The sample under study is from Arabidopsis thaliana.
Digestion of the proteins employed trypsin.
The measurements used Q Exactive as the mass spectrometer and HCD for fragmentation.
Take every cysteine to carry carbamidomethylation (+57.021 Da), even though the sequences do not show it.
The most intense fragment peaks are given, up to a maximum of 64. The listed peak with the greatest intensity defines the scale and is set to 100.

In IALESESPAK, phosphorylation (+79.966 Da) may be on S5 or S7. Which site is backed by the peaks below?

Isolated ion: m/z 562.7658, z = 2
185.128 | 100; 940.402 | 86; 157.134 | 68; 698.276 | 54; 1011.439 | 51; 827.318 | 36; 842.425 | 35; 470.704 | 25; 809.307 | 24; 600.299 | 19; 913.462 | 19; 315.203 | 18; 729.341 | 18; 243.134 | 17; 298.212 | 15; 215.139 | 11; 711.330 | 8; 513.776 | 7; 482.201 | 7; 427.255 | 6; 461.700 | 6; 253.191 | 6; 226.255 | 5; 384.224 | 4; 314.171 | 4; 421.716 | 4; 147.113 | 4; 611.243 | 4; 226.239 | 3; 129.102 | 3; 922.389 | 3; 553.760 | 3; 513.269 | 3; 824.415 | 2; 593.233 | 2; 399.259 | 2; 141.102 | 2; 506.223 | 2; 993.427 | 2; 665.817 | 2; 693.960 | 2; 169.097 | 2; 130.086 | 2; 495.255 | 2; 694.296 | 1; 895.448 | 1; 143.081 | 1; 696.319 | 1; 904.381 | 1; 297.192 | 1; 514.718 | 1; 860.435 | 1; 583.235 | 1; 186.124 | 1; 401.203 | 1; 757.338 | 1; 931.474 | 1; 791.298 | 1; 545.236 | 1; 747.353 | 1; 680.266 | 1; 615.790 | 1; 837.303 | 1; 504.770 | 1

y4 at 482.201 and y5 at 611.243 will fit S7 but will not fit S5. The location is S7: IALESES(ph)PAK.

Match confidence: firm, 99%
Fragment matches:
y1-H2O: 129.102
y1-NH3: 130.086
internal PA-CO: 141.102
y1: 147.113
a2: 157.134
internal PA: 169.097
b2: 185.128
internal LE-CO: 215.139
internal LE: 243.134
y3-H2O: 297.192
b3: 298.212
internal ALE: 314.171
y3: 315.203
y4-H3PO4: 384.224
a4: 399.259
internal ALES: 401.203
y8-H3PO4^2: 421.716
b4: 427.255
y8-H2O^2: 461.700
y8^2: 470.704
y4: 482.201
y9^2: 506.223
y5-H3PO4: 513.269
parent-H3PO4^2: 513.776
parent-H2O^2: 553.760
y5-H2O: 593.233
y6-H3PO4: 600.299
y5: 611.243
y6-H2O: 680.266
y6: 698.276
y7-H3PO4: 729.341
y7-H2O: 809.307
y7: 827.318
y8-H3PO4: 842.425
y9-H3PO4: 913.462
y8-H2O: 922.389
y8: 940.402
y9-H2O: 993.427
y9: 1011.439